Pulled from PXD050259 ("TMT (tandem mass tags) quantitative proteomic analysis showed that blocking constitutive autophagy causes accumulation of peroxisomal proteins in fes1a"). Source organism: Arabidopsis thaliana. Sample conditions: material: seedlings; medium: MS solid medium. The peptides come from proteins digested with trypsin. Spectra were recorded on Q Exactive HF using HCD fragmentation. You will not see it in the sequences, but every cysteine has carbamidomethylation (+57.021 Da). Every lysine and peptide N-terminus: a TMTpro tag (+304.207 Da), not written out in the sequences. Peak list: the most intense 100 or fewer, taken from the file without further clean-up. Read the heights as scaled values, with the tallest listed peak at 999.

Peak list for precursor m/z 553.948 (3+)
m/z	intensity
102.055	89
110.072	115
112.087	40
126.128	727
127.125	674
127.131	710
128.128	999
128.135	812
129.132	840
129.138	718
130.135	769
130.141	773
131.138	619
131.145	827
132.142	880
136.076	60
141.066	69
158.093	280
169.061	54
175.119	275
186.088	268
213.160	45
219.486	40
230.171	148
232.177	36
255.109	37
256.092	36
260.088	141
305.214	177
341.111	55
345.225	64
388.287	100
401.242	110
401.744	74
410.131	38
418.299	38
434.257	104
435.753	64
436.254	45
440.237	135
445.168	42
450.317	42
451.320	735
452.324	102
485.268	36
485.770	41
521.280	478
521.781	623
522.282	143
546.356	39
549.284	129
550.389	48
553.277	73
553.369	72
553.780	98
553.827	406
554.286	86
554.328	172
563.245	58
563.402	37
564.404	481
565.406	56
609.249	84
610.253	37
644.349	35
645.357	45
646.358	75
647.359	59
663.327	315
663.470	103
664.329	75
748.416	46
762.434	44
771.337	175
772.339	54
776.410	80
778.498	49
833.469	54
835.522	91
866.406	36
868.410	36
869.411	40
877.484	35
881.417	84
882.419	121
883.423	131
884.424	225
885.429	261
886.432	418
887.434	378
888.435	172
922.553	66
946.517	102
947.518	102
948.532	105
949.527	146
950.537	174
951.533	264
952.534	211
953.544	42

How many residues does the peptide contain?
It contains 11 residues.

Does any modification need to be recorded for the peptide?
No modification to report.

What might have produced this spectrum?
EDNIISEDHQR
Certainty: 0.99

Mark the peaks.
175.119 y1; 440.237 y3; 771.337 y6; 884.424 y7; 434.257 b1; 549.284 b2; 663.327 b3; 776.410 b4; 158.093 y1-NH3; 866.406 y7-H2O; 748.416 a4; 102.055 immonium E; 110.072 immonium H; 112.087 immonium R-NH3; 305.214 intact tag; 126.128 reporter ion; 127.125 reporter ion; 127.131 reporter ion; 128.128 reporter ion; 128.135 reporter ion; 129.132 reporter ion; 129.138 reporter ion; 130.135 reporter ion; 130.141 reporter ion; 131.138 reporter ion; 131.145 reporter ion; 132.142 reporter ion; 664.329 b3 M+1; 772.339 y6 M+1

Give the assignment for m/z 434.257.
You are looking at b1 at m/z 434.257, which corresponds to the first residue (E), charge 1+.

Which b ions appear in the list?
b1, b2, b3 and b4.

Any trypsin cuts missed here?
There are none.